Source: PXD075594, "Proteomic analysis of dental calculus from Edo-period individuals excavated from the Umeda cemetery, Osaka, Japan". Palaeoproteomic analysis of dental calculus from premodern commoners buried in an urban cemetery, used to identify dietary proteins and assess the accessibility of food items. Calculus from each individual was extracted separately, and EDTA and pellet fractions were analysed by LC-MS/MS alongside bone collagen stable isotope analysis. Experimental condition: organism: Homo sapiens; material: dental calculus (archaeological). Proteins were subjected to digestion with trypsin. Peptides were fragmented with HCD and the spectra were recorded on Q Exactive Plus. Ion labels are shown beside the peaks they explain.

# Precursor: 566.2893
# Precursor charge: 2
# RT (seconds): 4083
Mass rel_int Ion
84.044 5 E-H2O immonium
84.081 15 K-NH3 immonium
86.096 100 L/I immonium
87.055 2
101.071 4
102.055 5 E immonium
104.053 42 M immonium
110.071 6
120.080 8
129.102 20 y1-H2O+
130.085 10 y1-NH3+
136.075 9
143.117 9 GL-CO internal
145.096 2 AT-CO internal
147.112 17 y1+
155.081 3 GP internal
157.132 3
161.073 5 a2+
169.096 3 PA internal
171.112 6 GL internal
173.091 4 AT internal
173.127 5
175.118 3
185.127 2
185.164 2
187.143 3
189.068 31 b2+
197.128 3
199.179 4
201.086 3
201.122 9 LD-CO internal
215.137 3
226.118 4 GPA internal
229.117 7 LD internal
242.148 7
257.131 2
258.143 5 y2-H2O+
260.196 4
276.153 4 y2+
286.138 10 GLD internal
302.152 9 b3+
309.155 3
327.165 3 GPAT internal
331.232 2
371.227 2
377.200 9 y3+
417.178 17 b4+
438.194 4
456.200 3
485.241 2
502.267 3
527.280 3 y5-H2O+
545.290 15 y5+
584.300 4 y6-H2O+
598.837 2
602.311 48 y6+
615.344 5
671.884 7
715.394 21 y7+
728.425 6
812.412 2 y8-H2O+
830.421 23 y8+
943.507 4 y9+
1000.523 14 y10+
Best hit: MGLDIGPATEK
Chance of being right: 99%
Mods: none
Elemental formula: C48H82N12O17S
Mass error: -0.1 ppm
Intensity explained: 81%
Cleavages seen: 9 of 10
Residues whose order the peaks leave open: P7-A8